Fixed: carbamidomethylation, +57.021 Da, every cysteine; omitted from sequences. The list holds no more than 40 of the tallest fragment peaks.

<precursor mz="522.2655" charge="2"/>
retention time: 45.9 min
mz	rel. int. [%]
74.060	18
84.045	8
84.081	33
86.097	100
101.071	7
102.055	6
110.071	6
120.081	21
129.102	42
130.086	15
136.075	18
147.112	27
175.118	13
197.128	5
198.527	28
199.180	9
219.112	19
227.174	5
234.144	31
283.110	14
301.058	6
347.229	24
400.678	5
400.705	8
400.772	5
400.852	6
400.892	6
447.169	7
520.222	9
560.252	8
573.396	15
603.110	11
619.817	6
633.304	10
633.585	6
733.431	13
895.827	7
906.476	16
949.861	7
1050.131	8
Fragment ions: 86.097 [imm L/I], 129.102 [y1-18], 84.081 [imm K-17], 234.144 [y2], 147.112 [y1], 347.229 [y3], 136.075 [imm Y], 130.086 [y1-17], 573.396 [y5], 283.110 [a2], 733.431 [y6], 633.304 [b5-64], 199.180 [internal LI-28], 520.222 [b4-64], 227.174 [internal LI]
First choice: M[Oxidation]YCLILSK
Probability: 0.99
Mods: oxidation on M1
Monoisotopic mass: 1042.5191 Da
Explained intensity: 60%
Bonds covered: 5 of 7
Source protein: Glycos_transf_1 domain-containing protein (A0A5K4F0U1)
Organism: Schistosoma mansoni
Residues the ladder does not order: M1-Y2

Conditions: Sample: Schistosoma mansoni. Experimental condition: material: esophageal fragment of adult worm; time: adult, 45 days after mouse infection. Proteins were subjected to digestion with trypsin. The spectra were recorded on Q Exactive HF.